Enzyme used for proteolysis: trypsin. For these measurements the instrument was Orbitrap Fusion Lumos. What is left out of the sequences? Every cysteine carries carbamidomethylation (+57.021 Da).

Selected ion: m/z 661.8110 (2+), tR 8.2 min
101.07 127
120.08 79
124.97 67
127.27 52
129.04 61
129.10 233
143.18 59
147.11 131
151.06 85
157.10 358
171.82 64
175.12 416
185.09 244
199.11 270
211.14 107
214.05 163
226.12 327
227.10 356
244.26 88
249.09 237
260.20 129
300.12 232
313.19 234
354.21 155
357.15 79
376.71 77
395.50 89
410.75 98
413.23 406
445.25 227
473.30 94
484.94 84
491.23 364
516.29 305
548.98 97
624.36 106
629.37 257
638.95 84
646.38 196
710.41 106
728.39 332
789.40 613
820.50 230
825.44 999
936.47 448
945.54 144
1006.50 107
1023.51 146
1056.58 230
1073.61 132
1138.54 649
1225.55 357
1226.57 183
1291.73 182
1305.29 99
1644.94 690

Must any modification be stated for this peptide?
Nope.

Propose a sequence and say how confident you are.
PSDSFCLAAQAR (confidence 99%)

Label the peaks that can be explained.
175.12: y1
445.25: y4
516.29: y5
629.37: y6
789.40: y7
936.47: y8
1023.51: y9
1138.54: y10
1225.55: y11
185.09: b2
300.12: b3
157.10: a2
101.07: imm Q
120.08: imm F

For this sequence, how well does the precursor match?
Calculation gives m/z 661.8115, hence an error of -0.8 ppm.

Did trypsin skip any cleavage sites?
Missed sites: 0.

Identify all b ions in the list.
b2 and b3.